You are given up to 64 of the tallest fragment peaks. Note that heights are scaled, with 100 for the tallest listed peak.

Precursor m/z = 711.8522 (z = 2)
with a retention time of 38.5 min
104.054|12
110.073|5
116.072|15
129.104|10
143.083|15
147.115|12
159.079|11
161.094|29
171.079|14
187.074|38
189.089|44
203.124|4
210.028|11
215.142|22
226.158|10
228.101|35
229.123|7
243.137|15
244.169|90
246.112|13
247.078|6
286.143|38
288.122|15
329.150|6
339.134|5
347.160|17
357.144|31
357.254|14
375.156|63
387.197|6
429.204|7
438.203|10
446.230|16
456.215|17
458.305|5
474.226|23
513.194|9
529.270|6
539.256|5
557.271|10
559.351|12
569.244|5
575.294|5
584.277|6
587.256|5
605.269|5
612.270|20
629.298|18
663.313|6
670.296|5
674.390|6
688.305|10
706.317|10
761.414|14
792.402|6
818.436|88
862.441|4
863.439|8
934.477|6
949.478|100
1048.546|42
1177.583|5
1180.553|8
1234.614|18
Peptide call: STGEVMGSDTTLPK
How sure: 0.99
Competing matches: none found
Modifications: none | Mass error: +13.4 ppm | Share of listed intensity explained: 77% | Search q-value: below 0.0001 | Residues the ladder does not order: S1-T2, S8-D9
Matched peaks: 949.478 = y9, 244.169 = y2, 818.436 = y8, 375.156 = b4, 189.089 = b2, 1048.546 = y10, 286.143 = int(GEV), 187.074 = int(GE), 228.101 = b3-H2O, 357.144 = b4-H2O, 161.094 = a2, 474.226 = b5, 215.142 = int(TL), 1234.614 = y12, 347.160 = a4, 456.215 = b5-H2O, 446.230 = a5, 288.122 = int(TGE), 761.414 = y7, 357.254 = y3, 171.079 = b2-H2O, 246.112 = b3, 559.351 = y5, 104.054 = imm. M, 147.115 = y1, 159.079 = int(TG), 226.158 = y2-H2O, 129.104 = y1-H2O, 229.123 = int(EV), 458.305 = y4, 1177.583 = y11, 605.269 = b6, 587.256 = b6-H2O

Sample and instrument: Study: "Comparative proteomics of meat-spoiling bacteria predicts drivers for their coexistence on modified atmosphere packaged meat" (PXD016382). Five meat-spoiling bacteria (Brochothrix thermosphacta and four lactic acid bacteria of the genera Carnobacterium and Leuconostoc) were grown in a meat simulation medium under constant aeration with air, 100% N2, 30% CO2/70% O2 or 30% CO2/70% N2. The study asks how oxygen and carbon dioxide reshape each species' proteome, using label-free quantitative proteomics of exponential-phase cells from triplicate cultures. The sample: material: bacterial cells; medium: meat simulation medium; time: exponential growth phase. Proteolytic enzyme: trypsin. Fragmentation: HCD; instrument: Q Exactive HF-X.